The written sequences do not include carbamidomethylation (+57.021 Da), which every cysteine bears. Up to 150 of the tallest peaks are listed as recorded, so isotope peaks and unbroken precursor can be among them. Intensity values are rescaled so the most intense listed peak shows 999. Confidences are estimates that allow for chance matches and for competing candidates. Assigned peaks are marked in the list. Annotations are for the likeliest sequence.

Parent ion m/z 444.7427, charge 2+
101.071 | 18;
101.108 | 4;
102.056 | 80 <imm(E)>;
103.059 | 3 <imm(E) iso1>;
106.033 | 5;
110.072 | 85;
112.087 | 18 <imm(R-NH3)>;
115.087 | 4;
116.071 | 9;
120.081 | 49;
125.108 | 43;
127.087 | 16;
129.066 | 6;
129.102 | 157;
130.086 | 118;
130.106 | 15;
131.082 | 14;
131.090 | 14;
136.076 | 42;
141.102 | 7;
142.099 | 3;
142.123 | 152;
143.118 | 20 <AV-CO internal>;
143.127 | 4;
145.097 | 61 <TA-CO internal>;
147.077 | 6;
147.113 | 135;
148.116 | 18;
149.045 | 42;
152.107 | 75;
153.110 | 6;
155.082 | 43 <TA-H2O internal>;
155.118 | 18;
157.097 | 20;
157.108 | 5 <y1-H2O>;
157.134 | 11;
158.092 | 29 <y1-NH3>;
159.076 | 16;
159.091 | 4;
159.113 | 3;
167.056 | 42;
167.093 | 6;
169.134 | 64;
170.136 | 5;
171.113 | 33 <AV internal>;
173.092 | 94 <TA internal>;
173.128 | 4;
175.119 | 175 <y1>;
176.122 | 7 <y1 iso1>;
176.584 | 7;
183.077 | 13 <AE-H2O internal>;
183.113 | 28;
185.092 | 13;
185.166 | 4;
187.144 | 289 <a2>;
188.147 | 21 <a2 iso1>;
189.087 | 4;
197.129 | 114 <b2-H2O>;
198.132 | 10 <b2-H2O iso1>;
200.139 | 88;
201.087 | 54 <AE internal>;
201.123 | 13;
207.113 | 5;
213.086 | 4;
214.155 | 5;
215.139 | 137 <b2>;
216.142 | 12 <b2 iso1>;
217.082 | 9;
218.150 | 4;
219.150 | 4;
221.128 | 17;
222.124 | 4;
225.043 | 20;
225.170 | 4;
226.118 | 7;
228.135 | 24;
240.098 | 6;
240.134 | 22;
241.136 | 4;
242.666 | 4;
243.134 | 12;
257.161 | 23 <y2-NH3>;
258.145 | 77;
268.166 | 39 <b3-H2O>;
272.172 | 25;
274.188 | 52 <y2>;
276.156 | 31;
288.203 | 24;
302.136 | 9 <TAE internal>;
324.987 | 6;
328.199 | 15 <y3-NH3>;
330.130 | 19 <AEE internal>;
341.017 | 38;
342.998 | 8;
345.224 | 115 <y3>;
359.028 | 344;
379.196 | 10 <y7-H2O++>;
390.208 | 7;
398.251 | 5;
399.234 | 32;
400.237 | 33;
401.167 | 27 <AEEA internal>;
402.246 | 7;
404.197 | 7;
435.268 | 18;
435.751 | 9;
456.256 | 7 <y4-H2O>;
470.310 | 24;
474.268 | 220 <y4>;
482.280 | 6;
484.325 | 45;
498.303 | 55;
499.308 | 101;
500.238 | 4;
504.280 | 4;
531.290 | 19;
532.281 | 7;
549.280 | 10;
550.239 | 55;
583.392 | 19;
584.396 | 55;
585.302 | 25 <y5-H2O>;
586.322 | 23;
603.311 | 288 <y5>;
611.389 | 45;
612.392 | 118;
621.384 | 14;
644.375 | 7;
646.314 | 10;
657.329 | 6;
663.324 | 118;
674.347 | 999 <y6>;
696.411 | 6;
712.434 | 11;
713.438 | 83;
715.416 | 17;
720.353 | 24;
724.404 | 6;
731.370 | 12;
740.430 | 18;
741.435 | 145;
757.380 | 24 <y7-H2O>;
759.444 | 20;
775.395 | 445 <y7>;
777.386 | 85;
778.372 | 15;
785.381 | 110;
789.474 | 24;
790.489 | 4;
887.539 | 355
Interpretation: LTAEEAVR
How sure: 0.99
Other candidates: nothing close
Modified residues: none; Formula: C37H65N11O14; Explained intensity: 48%; Cleavages seen: 7 of 7; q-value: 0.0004; Protein: Protein kinase, putative (Tb10.70.4100, Q38BR3); Residues: 662-669

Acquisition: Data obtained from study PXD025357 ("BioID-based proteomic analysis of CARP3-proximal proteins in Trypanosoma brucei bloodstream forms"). The material is from Trypanosoma brucei. Conditions of this sample: material: cells; time: bloodstream form. Digest: trypsin. MS/MS acquired on Q Exactive. The software merged each recognised isotope cluster into one peak at charge 1.